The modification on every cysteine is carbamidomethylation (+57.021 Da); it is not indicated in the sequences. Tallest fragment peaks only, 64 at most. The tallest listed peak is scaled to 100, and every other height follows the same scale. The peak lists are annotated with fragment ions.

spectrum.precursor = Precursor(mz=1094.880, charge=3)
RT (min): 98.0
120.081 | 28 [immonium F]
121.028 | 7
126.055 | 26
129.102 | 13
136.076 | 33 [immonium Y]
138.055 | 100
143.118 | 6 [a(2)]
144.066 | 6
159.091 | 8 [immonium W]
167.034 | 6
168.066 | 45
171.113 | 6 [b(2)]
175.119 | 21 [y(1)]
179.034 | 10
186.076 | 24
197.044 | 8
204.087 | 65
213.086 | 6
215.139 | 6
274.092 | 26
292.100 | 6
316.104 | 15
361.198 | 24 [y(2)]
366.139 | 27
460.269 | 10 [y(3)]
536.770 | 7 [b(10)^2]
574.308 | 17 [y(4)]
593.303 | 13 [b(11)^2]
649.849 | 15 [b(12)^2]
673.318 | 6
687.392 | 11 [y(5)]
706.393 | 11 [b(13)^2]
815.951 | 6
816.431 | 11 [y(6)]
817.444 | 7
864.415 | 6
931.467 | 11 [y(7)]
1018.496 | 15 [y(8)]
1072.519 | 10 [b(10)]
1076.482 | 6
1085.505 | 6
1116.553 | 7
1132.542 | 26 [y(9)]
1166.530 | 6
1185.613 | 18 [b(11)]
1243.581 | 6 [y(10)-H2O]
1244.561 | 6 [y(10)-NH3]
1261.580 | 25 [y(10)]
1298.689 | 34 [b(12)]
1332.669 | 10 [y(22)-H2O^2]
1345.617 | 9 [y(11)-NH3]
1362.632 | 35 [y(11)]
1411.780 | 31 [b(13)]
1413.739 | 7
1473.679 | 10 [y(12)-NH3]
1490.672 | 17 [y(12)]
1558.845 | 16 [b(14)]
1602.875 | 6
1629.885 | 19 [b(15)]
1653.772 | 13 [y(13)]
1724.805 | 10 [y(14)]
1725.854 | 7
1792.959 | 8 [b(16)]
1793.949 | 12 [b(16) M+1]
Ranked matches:
#1 VATELSGEREIILFAYQTENSDELNVWR - 99%
Matched intensity: 55%
Bond coverage: 19 of 27
Observed mass: 3281.618 Da

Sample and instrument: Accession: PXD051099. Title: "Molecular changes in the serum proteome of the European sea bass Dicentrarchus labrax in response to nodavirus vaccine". Derived from Dicentrarchus labrax. Sample conditions: material: blood serum. Protease: trypsin. Tandem mass spectra were obtained on Orbitrap Exploris 480.